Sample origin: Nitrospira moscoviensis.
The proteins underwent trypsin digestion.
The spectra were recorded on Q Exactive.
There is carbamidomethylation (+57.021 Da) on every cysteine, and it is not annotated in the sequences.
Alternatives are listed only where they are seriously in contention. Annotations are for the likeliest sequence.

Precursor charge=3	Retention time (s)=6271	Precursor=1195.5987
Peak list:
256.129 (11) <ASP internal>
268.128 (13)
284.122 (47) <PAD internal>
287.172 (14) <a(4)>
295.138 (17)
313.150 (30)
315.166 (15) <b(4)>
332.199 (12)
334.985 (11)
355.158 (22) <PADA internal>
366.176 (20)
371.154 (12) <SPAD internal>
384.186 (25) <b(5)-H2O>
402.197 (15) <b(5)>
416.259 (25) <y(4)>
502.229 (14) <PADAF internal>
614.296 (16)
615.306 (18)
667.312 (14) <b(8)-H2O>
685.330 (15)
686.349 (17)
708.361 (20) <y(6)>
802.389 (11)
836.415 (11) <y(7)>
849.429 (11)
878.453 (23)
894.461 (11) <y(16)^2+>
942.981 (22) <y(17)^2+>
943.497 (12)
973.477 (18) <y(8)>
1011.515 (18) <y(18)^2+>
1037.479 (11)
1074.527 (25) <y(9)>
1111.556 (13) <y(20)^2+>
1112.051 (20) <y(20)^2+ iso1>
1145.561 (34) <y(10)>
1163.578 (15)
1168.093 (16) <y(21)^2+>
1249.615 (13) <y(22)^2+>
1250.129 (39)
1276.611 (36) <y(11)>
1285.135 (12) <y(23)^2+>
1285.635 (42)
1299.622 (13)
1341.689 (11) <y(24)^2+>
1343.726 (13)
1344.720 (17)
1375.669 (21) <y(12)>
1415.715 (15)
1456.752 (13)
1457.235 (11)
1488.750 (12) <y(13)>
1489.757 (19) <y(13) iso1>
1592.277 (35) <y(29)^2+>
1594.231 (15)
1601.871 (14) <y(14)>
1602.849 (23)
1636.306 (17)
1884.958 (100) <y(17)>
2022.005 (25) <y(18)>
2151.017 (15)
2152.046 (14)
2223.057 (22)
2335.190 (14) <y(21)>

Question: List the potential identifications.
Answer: ATAASPADAFLAYLAEHPADLLVMATHQYEGLAR
Certainty: 0.99

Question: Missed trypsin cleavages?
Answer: Missed sites: 0.

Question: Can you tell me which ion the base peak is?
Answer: The peak at m/z 1884.958 belongs to y(17), i.e. the last 17 residues (PADLLVMATHQYEGLAR), charge 1+.

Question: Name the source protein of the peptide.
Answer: Putative Universal stress protein (NITMOv2_1043, A0A0K2G9E5), residues 92 to 125.